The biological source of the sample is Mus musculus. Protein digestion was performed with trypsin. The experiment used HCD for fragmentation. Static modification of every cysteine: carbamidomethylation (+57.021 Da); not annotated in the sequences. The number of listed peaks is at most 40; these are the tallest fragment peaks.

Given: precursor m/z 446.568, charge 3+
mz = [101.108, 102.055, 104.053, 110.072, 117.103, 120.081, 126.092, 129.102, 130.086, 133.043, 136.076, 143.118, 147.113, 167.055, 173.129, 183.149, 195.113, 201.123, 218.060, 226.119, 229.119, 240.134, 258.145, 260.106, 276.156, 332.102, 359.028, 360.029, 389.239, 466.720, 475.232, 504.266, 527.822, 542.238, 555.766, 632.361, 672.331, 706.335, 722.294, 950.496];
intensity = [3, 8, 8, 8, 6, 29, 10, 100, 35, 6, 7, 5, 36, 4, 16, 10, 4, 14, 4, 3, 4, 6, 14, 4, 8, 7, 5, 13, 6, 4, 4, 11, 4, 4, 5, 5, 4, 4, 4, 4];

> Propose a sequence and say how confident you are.
- KVCGNFKDIEK - high

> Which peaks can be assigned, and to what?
{"y1-H2O": 129.102, "y1": 147.113, "y1-NH3": 130.086, "imm(F)": 120.081, "y2-H2O": 258.145, "y4": 504.266, "y2": 276.156, "imm(E)": 102.055, "internal-CGN": 332.102, "y3": 389.239, "imm(C(cam))": 133.043, "y9 2+": 555.766, "y5": 632.361, "b8 2+": 475.232, "b5-NH3": 542.238, "b6": 706.335, "b8-NH3 2+": 466.720, "y8": 950.496, "a1": 101.108}